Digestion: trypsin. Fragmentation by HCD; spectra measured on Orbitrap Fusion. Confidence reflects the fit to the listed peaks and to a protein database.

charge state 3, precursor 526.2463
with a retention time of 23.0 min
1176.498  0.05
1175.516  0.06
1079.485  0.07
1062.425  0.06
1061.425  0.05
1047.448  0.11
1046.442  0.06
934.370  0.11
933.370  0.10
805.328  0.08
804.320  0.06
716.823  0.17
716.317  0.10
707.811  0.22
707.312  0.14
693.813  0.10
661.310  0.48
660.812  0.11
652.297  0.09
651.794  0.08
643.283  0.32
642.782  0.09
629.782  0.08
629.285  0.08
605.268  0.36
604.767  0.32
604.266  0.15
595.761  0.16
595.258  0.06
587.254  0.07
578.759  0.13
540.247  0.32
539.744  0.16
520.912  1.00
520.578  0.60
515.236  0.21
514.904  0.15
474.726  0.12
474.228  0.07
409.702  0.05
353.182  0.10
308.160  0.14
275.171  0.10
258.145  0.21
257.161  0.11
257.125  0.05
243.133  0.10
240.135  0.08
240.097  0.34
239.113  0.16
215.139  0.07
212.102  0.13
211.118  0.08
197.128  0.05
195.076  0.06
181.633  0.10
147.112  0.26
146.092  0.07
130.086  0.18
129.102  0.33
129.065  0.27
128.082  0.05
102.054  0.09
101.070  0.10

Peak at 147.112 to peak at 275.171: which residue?
The distance between the peaks is 128.059, which fits the residue mass of glutamine (Q), 128.059.

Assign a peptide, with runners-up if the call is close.
- QQLEMEREEEQK, probability 99%

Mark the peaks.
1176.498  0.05 none
1175.516  0.06 none
1079.485  0.07 none
1062.425  0.06 none
1061.425  0.05 none
1047.448  0.11 none
1046.442  0.06 none
934.370  0.11 none
933.370  0.10 none
805.328  0.08 none
804.320  0.06 none
716.823  0.17 y11-NH3^2 M+1
716.317  0.10 y11-NH3^2
707.811  0.22 b11-NH3^2 M+1
707.312  0.14 b11-NH3^2
693.813  0.10 none
661.310  0.48 none
660.812  0.11 y10^2
652.297  0.09 y10-NH3^2
651.794  0.08 b10^2
643.283  0.32 b10-NH3^2
642.782  0.09 b10-H2O^2
629.782  0.08 none
629.285  0.08 none
605.268  0.36 none
604.767  0.32 none
604.266  0.15 y9^2
595.761  0.16 y9-NH3^2
595.258  0.06 y9-H2O^2
587.254  0.07 b9^2
578.759  0.13 b9-NH3^2
540.247  0.32 none
539.744  0.16 y8^2
520.912  1.00 precursor-NH3^3 M+1
520.578  0.60 precursor-NH3^3
515.236  0.21 y4-H2O
514.904  0.15 none
474.726  0.12 none
474.228  0.07 y7^2
409.702  0.05 y6^2
353.182  0.10 b3-NH3
308.160  0.14 none
275.171  0.10 y2
258.145  0.21 y2-NH3
257.161  0.11 y2-H2O
257.125  0.05 b2
243.133  0.10 internal LE
240.135  0.08 none
240.097  0.34 b2-NH3
239.113  0.16 b2-H2O
215.139  0.07 internal LE-CO
212.102  0.13 none
211.118  0.08 none
197.128  0.05 none
195.076  0.06 none
181.633  0.10 none
147.112  0.26 y1
146.092  0.07 none
130.086  0.18 y1-NH3
129.102  0.33 y1-H2O
129.065  0.27 none
128.082  0.05 none
102.054  0.09 imm E
101.070  0.10 a1

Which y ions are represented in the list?
y1, y2, y6, y7, y8, y9 and y10.

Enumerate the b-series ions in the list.
b2, b9 and b10.

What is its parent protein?
Eukaryotic translation initiation factor 3 subunit A (TIF3A1, Q9LD55), residues 581 to 592 (other genes whose proteins hold it: 3).